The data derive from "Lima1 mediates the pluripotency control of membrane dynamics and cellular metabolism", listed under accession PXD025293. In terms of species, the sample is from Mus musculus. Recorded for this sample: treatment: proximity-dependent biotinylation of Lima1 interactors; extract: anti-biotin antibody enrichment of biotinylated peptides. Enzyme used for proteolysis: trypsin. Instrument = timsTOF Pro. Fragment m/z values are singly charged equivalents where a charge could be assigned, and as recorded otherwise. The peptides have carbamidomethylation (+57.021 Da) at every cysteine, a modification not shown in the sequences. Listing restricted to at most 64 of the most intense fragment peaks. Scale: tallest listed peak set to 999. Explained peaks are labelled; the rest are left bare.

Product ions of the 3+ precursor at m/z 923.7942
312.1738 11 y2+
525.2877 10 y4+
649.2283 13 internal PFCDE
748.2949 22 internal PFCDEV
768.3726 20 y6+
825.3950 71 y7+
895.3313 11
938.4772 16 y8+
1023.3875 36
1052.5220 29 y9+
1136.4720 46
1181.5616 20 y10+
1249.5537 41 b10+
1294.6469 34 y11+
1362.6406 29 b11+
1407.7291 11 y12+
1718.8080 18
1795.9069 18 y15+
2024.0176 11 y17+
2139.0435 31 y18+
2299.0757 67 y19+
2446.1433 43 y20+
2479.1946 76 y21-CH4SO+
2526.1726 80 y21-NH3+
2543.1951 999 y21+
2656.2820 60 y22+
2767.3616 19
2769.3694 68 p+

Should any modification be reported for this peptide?
Yes, it bears oxidation on M9.

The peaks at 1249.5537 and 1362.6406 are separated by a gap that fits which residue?
The interval measures 113.0869 and matches leucine or isoleucine (L/I), residue mass 113.0841.

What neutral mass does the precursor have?
2768.361 Da = 3 × (m/z − 1.00728).

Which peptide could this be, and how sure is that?
ILPFCDEVM(+15.99)QLLLENLGNENVHR
Certainty: secure
Competing matches: none

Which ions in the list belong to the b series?
b10 and b11.

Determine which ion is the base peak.
m/z 2543.1951 is due to y21+, that is, the last 21 residues (PFCDEVMQLLLENLGNENVHR), charge 1+.

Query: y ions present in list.
y2, y4, y6, y7, y8, y9, y10, y11, y12, y15, y17, y18, y19, y20, y21 and y22.